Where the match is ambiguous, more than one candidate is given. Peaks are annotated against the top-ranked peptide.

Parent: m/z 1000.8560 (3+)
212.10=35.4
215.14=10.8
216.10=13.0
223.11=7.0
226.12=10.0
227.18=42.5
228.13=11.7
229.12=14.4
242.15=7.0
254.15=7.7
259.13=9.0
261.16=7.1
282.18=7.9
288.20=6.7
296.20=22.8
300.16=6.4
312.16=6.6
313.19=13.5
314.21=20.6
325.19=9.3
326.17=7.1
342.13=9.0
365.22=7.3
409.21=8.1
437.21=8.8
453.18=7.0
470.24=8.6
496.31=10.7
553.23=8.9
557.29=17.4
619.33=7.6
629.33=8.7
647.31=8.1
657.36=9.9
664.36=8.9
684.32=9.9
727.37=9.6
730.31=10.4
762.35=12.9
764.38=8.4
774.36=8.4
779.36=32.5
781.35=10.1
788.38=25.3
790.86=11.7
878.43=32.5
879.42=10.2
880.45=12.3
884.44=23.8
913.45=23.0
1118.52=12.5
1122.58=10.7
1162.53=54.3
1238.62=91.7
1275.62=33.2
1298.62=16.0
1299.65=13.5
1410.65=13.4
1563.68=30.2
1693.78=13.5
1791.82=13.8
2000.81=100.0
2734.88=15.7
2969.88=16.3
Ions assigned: 470.24 y3 +HWK; 557.29 y4 +S; 913.45 y8; 1238.62 y11 +PLD; 1693.78 y15; 314.21 b3 +TVL; 781.35 y14-18^2+; 296.20 b3-18; 496.31 b5-18; 300.16 int EVA; 313.19 int IQA; 326.17 int DPL; 342.13 int PED; 553.23 int PNPED
Peptide candidates:
1. TVLLSIQALLSAPNPEDPLDGEVASHWK | 60%
2. something unlisted | 40%
Observed mass: 2999.546 Da

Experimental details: Taxon: Schistosoma mansoni. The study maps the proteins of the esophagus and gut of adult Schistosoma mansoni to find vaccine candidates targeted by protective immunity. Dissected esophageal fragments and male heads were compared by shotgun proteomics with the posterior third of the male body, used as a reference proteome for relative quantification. Recorded for this sample: material: male head; time: adult, 45 days after mouse infection; sex: male. The peptides result from digestion with trypsin.